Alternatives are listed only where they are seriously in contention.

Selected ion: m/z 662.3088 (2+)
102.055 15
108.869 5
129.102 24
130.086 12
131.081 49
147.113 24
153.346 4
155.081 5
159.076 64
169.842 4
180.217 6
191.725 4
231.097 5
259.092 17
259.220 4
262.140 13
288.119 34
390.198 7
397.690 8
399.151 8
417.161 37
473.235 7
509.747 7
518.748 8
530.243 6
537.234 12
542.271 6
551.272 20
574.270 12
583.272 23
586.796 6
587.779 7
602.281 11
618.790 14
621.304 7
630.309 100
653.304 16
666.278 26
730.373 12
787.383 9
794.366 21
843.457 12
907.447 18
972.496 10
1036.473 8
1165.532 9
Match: SAEELKEM(ox)QDK - 0.99
Elemental formula: C53H90N14O23S
Monoisotopic mass: 1322.6024 Da
Mass error: +0.5 ppm
Share of listed intensity explained: 92%
Cleavages seen: 10 of 10
Organism: Homo sapiens
Fragment assignments: 102.055: imm(E), 129.102: y1-18, 130.086: y1-17, 131.081: a2, 147.113: y1, 159.076: b2, 231.097: int(EE-28), 259.092: int(EE), 262.140: y2, 288.119: b3, 390.198: y3, 397.690: y6^2+, 399.151: b4-18, 417.161: b4, 473.235: y4-64, 509.747: y8-18^2+, 518.748: y8^2+, 530.243: b5, 537.234: y4, 551.272: y9-64^2+, 574.270: y9-18^2+, 583.272: y9^2+, 586.796: y10-64^2+, 602.281: y5-64, 618.790: y10^2+, 630.309: precursor-64^2+, 653.304: precursor-18^2+, 666.278: y5, 730.373: y6-64, 787.383: b7, 794.366: y6, 843.457: y7-64, 907.447: y7, 972.496: y8-64, 1165.532: y9

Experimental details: The sample was obtained from Homo sapiens. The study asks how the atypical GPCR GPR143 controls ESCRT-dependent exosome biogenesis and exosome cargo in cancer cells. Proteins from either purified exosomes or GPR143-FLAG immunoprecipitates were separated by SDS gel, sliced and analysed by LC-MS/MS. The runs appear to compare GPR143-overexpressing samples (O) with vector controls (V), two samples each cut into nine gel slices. Run on Q Exactive.